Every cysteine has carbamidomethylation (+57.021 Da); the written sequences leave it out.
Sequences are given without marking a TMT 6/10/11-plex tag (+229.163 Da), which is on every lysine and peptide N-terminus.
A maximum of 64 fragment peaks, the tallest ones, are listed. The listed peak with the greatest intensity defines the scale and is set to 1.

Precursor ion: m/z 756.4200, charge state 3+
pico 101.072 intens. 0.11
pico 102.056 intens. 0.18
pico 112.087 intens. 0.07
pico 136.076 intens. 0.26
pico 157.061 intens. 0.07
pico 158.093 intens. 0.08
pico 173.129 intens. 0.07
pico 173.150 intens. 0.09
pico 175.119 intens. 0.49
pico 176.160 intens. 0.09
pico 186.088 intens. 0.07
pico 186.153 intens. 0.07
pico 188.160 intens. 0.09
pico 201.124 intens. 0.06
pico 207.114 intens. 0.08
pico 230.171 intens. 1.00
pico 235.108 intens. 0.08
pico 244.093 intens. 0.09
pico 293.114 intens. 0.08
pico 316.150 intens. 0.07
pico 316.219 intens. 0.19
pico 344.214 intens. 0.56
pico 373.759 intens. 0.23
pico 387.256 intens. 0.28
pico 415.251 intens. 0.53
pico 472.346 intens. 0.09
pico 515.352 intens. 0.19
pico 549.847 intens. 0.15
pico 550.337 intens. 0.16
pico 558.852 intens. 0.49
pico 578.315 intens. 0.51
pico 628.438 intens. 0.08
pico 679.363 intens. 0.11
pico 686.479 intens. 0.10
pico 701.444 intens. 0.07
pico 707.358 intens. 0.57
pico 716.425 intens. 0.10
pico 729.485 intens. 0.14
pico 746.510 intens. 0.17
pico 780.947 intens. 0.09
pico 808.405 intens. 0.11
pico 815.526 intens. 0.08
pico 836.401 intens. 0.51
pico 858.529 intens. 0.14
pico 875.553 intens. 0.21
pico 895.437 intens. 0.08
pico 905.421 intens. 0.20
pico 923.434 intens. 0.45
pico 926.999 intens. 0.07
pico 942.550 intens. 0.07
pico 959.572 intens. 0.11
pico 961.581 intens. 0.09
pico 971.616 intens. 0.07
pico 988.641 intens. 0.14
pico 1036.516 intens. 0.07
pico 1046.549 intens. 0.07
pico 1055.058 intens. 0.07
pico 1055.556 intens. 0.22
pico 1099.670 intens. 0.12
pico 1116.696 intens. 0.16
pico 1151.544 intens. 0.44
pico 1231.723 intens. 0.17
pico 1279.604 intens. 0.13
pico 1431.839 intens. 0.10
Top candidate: NAYEESLDQLETLKR
P(correct): 99%
Formula: C93[13C]8H165N23[15N]2O33; Theoretical neutral mass: 2266.2211 Da; Cleavages seen: 12 of 14; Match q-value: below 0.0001
Fragment matches:
230.171: tag ion
707.358: b4
344.214: b1
415.251: b2
836.401: b5
578.315: b3
175.119: y1
558.852: y7 2+
923.434: b6
1151.544: b8
387.256: a2
136.076: imm. Y
373.759: y4 2+
875.553: y5
905.421: b6-H2O
515.352: y2-NH3
316.219: a1
102.056: imm. E
1231.723: y8
746.510: y4
550.337: y7-NH3 2+
1116.696: y7
549.847: y7-H2O 2+
729.485: y4-NH3
858.529: y5-NH3
988.641: y6
1279.604: b9
1099.670: y7-NH3
679.363: a4
808.405: a5
101.072: imm. Q
1431.839: y10
716.425: y10 2+
244.093: DQ internal
780.947: y11 2+
293.114: YE internal
628.438: y3-NH3
207.114: AY-CO internal
158.093: y1-NH3
235.108: AY internal
895.437: a6
1036.516: b7
112.087: imm. R-NH3
926.999: y13 2+
316.150: SLD internal
173.129: SL-CO internal
701.444: ETLK internal
971.616: y6-NH3
201.124: SL internal

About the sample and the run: The sample comes from Mus musculus. Recorded for this sample: material: skeletal muscle. Digestion protease: trypsin. Note that the instrument was Q Exactive HF.